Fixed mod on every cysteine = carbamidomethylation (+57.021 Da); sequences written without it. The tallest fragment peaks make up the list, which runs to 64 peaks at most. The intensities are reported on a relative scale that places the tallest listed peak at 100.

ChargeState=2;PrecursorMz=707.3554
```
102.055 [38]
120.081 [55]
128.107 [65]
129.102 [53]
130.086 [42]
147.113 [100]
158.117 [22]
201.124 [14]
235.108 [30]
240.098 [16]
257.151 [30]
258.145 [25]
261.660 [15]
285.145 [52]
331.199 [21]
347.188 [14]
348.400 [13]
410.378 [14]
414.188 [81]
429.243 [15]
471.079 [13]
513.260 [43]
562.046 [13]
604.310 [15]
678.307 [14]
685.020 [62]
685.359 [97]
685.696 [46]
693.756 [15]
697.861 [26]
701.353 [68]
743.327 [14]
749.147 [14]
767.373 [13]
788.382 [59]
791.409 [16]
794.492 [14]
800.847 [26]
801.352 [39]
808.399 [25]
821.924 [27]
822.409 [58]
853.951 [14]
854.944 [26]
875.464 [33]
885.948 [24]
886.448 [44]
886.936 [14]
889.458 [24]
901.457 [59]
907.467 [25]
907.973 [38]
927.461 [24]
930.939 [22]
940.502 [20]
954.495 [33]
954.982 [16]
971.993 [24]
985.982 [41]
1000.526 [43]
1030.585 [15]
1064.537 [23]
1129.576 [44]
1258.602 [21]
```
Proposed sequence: [Acetyl]-IEEVLSPEGSPSK 0.99
Modifications: acetylation on the N-terminus
Precursor error: -5.1 ppm
Intensity explained: 40%
Backbone bonds with an ion: 8 of 12
Protein: Gamma-adducin (ADD3, Q9UEY8)
Order not shown by the fragments: P7-S10, P11-S12
Matched peaks: y(1) at 147.11, y(3) at 331.20, y(7) at 701.35, y(8) at 788.38, y(9) at 901.46, y(10) at 1000.53, y(11) at 1129.58, y(12) at 1258.60, b(2) at 285.15, b(3) at 414.19, b(4) at 513.26, y(1)-H2O at 129.10, y(1)-NH3 at 130.09, a(1) at 128.11, a(2) at 257.15, Imm-E at 102.06

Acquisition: The sample under study is from Homo sapiens. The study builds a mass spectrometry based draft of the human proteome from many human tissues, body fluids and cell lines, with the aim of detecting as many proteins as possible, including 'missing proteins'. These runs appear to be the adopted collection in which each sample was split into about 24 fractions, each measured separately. The protease used was trypsin. Fragmentation method: HCD.